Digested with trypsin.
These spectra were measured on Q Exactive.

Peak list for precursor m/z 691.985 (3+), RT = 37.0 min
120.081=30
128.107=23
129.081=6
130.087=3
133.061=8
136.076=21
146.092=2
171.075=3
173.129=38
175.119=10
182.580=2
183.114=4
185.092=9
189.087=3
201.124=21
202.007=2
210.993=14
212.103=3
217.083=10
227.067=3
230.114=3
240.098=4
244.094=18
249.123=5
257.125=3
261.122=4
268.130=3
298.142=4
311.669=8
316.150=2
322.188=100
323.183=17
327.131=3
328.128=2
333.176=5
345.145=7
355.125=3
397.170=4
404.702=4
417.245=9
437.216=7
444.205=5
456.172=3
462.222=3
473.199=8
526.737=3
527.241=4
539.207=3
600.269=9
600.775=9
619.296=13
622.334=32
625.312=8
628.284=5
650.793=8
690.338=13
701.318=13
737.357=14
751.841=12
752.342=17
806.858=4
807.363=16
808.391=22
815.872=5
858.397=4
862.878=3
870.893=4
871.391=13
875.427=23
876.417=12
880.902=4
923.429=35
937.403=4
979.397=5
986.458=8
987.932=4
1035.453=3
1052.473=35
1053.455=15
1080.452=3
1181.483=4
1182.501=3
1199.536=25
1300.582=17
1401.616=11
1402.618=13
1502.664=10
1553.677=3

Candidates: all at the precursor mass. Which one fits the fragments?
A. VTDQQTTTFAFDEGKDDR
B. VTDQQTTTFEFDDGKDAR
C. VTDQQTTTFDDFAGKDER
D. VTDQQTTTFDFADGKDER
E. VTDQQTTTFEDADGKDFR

Choice E, VTDQQTTTFEDADGKDFR. Matched b and y ions stand at 18 for A, 20 for B, 18 for C, 18 for D and 27 for E.

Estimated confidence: secure, 99%
Identified fragments: [(175.119, "y1"), (322.188, "y2"), (437.216, "y3"), (622.334, "y5"), (311.669, "y5(2+)"), (737.357, "y6"), (808.391, "y7"), (404.702, "y7(2+)"), (923.429, "y8"), (462.222, "y8(2+)"), (1052.473, "y9"), (526.737, "y9(2+)"), (1199.536, "y10"), (600.269, "y10(2+)"), (1300.582, "y11"), (650.793, "y11(2+)"), (1401.616, "y12"), (701.318, "y12(2+)"), (1502.664, "y13"), (751.841, "y13(2+)"), (815.872, "y14(2+)"), (937.403, "y16(2+)"), (987.932, "y17(2+)"), (201.124, "b2"), (316.150, "b3"), (444.205, "b4"), (875.427, "b8"), (1035.453, "y9-17"), (1182.501, "y10-17"), (806.858, "y14-18(2+)"), (807.363, "y14-17(2+)"), (870.893, "y15-18(2+)"), (871.391, "y15-17(2+)"), (183.114, "b2-18"), (298.142, "b3-18"), (858.397, "b8-17"), (173.129, "a2"), (189.087, "internal-TD-28"), (212.103, "internal-QT-18"), (217.083, "internal-TD"), (230.114, "internal-QT"), (244.094, "internal-DQ"), (249.123, "internal-TF"), (257.125, "internal-QQ"), (473.199, "internal-TDQQ"), (120.081, "immonium F"), (527.241, "y9(2+)+i"), (600.775, "y10(2+)+i"), (752.342, "y13(2+)+i"), (1402.618, "y12+i")]